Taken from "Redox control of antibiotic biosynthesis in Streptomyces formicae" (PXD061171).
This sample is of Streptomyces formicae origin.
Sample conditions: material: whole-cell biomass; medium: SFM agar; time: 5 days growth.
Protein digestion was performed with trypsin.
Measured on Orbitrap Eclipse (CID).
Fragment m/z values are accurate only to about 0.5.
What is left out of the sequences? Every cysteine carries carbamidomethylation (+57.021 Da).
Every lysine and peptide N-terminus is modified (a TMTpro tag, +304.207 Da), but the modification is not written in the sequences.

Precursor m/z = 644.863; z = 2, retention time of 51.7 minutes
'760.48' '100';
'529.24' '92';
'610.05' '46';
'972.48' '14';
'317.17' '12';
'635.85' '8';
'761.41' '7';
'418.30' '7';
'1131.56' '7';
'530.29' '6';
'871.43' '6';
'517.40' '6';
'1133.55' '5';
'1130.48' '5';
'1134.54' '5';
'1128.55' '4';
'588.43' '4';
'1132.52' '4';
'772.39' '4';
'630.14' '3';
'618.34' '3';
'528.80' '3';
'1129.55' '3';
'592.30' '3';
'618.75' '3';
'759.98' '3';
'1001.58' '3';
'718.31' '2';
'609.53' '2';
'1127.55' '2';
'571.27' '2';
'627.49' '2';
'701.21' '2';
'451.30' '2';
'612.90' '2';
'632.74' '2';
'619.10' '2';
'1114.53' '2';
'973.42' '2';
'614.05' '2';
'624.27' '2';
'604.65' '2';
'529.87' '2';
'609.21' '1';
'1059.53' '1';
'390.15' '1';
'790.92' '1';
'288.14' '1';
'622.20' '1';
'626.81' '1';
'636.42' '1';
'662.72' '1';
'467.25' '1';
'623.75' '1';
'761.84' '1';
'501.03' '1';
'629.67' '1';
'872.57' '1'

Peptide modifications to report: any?
No modifications to list.

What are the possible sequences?
LVAGDPDAAR, 0.99

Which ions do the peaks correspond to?
y3 (317.17), b1 (418.30), b2 (517.40), y5 (529.24), b3 (588.43), b4-18 (627.49), parent-18^2 (635.85), b5 (760.48), b5 M+1 (761.41), y8 (772.39), y9 (871.43), y9 M+1 (872.57), b7 (972.48), b7 M+1 (973.42)

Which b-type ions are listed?
b1, b2, b3, b5 and b7.

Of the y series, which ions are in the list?
y3, y5, y8 and y9.

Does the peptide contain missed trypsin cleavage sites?
Zero.